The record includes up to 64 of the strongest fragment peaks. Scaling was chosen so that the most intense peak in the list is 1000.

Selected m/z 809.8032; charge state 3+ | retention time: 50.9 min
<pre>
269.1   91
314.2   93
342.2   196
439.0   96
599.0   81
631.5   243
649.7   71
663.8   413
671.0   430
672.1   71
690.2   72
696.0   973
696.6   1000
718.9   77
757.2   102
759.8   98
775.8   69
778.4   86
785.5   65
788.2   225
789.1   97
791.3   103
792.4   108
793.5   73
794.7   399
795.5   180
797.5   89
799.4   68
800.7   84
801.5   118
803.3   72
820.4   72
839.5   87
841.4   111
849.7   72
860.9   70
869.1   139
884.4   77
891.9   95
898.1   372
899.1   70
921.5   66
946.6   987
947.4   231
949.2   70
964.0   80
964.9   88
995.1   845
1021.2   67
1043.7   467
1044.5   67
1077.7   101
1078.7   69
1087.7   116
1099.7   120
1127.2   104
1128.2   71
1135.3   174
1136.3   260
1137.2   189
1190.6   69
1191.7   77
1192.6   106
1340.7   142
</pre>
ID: C(+125.05)LPPPPK(+229.16)PPK(+229.16)EESGLVR, 99%
Elemental formula: C105[13C]8H185N25[15N]2O29S; Calculated monoisotopic mass: 2426.3761 Da; Species: Mus musculus; Precursor neutral mass: 2426.388 Da; Stretches of unproven order: C1-L2, P8-K10, S13-G14
Annotation:
946.6: y13++
995.1: y14++
1043.7: y15++
671.0: y10++
663.8: y14+++
898.1: y12++
631.5: y13+++
342.2: b2
1340.7: y10
1087.7: b7
1127.2: b16++
1077.7: b15++
314.2: a2
884.4: b11++
820.4: b10++
849.7: y11++
949.2: b12++
1021.2: b14++

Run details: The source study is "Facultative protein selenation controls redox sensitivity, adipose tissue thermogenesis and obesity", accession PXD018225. Taxonomy: Mus musculus. Protease used: trypsin. The peptide ions were fragmented by CID; the mass spectrometer was LTQ Orbitrap Velos. Low-resolution MS/MS; allow 0.5 m/z on fragment masses.